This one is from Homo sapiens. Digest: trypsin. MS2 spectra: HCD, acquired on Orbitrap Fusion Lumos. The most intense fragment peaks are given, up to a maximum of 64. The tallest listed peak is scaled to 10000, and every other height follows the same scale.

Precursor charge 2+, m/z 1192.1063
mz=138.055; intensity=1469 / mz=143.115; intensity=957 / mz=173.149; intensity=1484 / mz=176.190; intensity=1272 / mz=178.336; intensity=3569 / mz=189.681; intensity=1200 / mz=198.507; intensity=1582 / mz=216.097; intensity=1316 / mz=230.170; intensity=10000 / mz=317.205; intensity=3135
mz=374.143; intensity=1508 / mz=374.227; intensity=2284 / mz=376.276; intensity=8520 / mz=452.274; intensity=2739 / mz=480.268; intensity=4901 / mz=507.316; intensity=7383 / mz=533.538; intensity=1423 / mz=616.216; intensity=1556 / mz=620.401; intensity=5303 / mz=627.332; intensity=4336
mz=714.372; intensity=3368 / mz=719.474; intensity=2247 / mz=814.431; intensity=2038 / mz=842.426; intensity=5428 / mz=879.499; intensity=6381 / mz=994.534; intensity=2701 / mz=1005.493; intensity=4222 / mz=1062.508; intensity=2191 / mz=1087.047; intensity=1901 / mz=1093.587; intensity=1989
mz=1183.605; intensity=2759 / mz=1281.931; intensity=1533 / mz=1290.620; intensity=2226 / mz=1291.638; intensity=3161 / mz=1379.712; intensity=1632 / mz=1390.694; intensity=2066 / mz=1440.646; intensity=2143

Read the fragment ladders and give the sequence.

The neutral mass is 2382.198 Da for the 2+ precursor at m/z 1192.1063.

y ions in order from the C-terminus, measured from water plus a proton (19.018):
y1 376.276: +357.258 = K(+229.16)
y2 507.316: +131.040 = M
y3 620.401: +113.085 = L/I
y4 719.474: +99.073 = V
y5 879.499: +160.025 = C(+57.02)
y6 994.534: +115.035 = D
y7 1093.587: +99.053 = V
Mass difference, last y ion to MH+: 1289.62 = a gap, not read here

b ladder (N-terminus first), start = proton (1.007):
b1 317.205: +316.198 = S with the terminal +229.16
b2 480.268: +163.063 = Y
b3 627.332: +147.064 = F
b4 714.372: +87.040 = S
b5 842.426: +128.054 = Q
b6 1005.493: +163.067 = Y
b7 1062.508: +57.015 = G
b9 1290.620: +228.112 = possibly D + L/I, or E + V, or M + P (order not shown)

These singly charged ions give only part of the sequence: (+229.16)-SYFSQYG<gap 228.112>VDC(+57.02)VLMK(+229.16). L = Leu or Ile.

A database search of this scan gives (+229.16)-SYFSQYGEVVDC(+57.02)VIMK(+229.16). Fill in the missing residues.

Gap 228.112 -> EV (228.111)
The peptide's calculated mass is 2382.201 Da.

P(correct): 99%
Peak labels:
216.10 → int SQ
230.17 → intact tag
317.21 → b1
376.28 → y1
452.27 → a2
480.27 → b2
507.32 → y2
620.40 → y3
627.33 → b3
714.37 → b4
719.47 → y4
814.43 → a5
842.43 → b5
879.50 → y5
994.53 → y6
1005.49 → b6
1062.51 → b7
1093.59 → y7
1183.61 → prec-NH3^2
1290.62 → b9